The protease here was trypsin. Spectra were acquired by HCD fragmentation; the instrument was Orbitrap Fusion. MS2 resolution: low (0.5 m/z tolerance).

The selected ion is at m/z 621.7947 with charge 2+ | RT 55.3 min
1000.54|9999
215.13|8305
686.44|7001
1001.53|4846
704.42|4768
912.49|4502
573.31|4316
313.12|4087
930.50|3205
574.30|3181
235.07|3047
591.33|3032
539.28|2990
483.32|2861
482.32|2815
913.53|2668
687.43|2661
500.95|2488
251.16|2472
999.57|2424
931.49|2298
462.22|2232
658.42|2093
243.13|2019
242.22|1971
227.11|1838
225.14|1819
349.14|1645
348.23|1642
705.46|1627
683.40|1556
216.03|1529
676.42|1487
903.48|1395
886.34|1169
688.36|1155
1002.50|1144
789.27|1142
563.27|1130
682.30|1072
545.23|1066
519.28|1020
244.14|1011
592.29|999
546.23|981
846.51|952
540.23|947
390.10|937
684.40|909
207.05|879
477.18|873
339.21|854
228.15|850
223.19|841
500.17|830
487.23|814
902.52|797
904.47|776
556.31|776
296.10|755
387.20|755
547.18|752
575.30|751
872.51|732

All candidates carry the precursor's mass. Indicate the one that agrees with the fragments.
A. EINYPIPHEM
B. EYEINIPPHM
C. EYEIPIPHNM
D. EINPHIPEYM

Candidate D. Looking at matched b and y ions, we get 6 for A, 1 for B, 1 for C and 12 for D.

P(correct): 0.99
Identified fragments:
313.12: y2
539.28: y4
789.27: y6
886.34: y7
1000.54: y8
500.95: y8++
243.13: b2
591.33: b5
704.42: b6
930.50: b8
225.14: b2-H2O
339.21: b3-H2O
573.31: b5-H2O
686.44: b6-H2O
912.49: b8-H2O
215.13: a2
676.42: a6
902.52: a8
540.23: y4 M+1
592.29: b5 M+1
705.46: b6 M+1
931.49: b8 M+1
1001.53: y8 M+1